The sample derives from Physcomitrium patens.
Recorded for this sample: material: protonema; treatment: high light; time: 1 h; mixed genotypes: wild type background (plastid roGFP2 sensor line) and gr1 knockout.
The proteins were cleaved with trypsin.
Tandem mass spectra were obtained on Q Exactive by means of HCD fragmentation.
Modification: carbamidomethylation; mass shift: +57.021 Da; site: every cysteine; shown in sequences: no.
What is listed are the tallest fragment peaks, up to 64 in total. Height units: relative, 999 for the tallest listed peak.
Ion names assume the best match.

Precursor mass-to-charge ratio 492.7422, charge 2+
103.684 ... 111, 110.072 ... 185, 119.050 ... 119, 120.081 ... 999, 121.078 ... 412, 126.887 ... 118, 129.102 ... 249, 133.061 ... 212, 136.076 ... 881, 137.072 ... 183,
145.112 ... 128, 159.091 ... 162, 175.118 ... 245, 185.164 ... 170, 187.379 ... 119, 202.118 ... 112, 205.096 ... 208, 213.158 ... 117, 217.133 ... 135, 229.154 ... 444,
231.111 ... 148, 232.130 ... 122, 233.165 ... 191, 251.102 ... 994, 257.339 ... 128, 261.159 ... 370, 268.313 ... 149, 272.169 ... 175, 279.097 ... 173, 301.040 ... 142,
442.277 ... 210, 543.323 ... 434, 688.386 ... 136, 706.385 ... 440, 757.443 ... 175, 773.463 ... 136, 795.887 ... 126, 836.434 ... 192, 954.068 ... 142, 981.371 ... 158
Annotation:
a2+	251.102
imm(Y)	136.076
y6+	706.385
y5+	543.323
y1+	175.118
y4+	442.277
y2+	272.169
b2+	279.097
Putative IDs:
  DYYTGLPR	0.99
Monoisotopic mass: 983.4712 Da
Error: -1.4 ppm
Explained intensity: 35%
Bond coverage: 5 of 7
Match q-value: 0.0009
Protein's organism: Physcomitrium patens
Observed mass: 983.470 Da